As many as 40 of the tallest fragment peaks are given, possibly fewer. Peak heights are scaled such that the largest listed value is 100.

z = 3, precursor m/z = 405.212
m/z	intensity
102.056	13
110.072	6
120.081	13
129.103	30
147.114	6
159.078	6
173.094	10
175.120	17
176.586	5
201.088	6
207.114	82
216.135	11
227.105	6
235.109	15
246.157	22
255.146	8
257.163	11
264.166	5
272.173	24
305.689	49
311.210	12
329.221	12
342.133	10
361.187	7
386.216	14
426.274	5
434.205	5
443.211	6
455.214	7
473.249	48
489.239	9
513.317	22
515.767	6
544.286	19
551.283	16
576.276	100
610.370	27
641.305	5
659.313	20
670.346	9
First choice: SKLPEDASNPR
Assignment confidence: 0.99
Alternative assignments: n/a
Modified residues: none; Molecular formula: C50H84N16O19; Calculated mass: 1212.6099 Da; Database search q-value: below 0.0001; Protein match: Glutamate decarboxylase (DEACI_2571, A0A8S0X5T0); Species: Acididesulfobacillus acetoxydans; Measured neutral mass: 1212.614 Da; Order not shown by the fragments: S1-K2
Fragment assignments: 102.056 (imm(E)); 175.120 (y1); 216.135 (b2); 255.146 (y2-17); 272.173 (y2); 311.210 (b3-18); 329.221 (b3); 342.133 (PED internal); 386.216 (y3); 426.274 (b4); 434.205 (y8-18(2+)); 443.211 (y8(2+)); 455.214 (LPED internal); 473.249 (y4); 544.286 (y5); 641.305 (y6-18); 659.313 (y6); 670.346 (b6)

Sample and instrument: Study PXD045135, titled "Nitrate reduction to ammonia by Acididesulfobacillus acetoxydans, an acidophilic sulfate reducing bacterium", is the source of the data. Taxonomy: Acididesulfobacillus acetoxydans. Sample details: strain: DSM 29876; material: cells; medium: anoxic basal medium with glycerol and yeast extract; time: mid-exponential phase; treatment: nitrate as electron acceptor (20 mM nitrate). Peptides were generated by digestion with trypsin. Instrument: Orbitrap Exploris 480; fragmentation: HCD.